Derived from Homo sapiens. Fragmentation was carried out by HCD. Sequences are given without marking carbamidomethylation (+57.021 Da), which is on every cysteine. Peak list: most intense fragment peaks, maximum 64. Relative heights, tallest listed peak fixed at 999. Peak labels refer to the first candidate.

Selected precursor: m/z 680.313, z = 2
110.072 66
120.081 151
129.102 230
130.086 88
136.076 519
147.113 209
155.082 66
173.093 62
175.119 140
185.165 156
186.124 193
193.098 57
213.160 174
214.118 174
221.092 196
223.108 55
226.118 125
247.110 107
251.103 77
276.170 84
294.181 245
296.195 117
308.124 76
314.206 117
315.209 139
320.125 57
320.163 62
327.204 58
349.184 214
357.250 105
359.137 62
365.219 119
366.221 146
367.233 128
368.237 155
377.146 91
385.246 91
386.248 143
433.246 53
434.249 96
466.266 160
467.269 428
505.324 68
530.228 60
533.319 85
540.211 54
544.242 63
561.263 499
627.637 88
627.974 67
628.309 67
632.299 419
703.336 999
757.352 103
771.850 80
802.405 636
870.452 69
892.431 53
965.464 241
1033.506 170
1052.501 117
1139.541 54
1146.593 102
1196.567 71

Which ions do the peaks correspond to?
136.076 = Y immonium; 175.119 = y1; 193.098 = a2; 221.092 = b2; 223.108 = internal SY-CO; 251.103 = internal SY; 308.124 = b3; 349.184 = y3; 377.146 = b4-H2O; 540.211 = b5-H2O; 544.242 = y5-NH3; 561.263 = y5; 632.299 = y6; 703.336 = y7; 802.405 = y8; 965.464 = y9; 1052.501 = y10; 1139.541 = y11

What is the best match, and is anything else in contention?
YGSSYVAAPDSSR
Probability correct: 99%

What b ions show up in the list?
b2 and b3.

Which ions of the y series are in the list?
y1, y3, y5, y6, y7, y8, y9, y10 and y11.

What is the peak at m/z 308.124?
m/z 308.124 is assigned as b3, that is, the first 3 residues (YGS), charge 1+.